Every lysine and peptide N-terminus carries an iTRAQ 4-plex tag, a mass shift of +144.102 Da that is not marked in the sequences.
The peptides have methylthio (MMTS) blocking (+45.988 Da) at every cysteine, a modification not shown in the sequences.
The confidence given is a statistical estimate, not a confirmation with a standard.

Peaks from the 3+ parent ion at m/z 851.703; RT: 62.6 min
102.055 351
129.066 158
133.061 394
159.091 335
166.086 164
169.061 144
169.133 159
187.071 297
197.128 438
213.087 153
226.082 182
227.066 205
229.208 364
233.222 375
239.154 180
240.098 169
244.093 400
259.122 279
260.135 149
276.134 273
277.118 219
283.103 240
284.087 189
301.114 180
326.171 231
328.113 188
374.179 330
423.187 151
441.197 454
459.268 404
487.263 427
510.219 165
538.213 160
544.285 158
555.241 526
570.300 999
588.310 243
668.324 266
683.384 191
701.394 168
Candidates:
1) DNLTLWTSDTQGDEAEAGEGGEN | fairly confident, 90%
Molecular formula: C101[13C]3H157N28[15N]O46
Intensity explained: 41%
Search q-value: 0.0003
From protein: 14-3-3 protein zeta/delta (Ywhaz, P63101)
Organism: Mus musculus
Observed mass: 2552.087 Da
Peak annotations: 570.300 b4-H2O, 487.263 b3, 459.268 a3, 244.093 y2-H2O, 133.061 y1, 102.055 imm(E), 159.091 imm(W), 374.179 b2, 588.310 b4, 683.384 b5-H2O, 301.114 y3-H2O, 701.394 b5, 260.135 b1

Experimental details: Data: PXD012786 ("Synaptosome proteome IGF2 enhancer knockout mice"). Sample organism: Mus musculus. Sample details: strain: 129S1 background; material: striatal synaptosomes; itraq channels: wild type and Igf2 enhancer knockout striatum pools. The digest was prepared with trypsin. Data acquired on Q Exactive.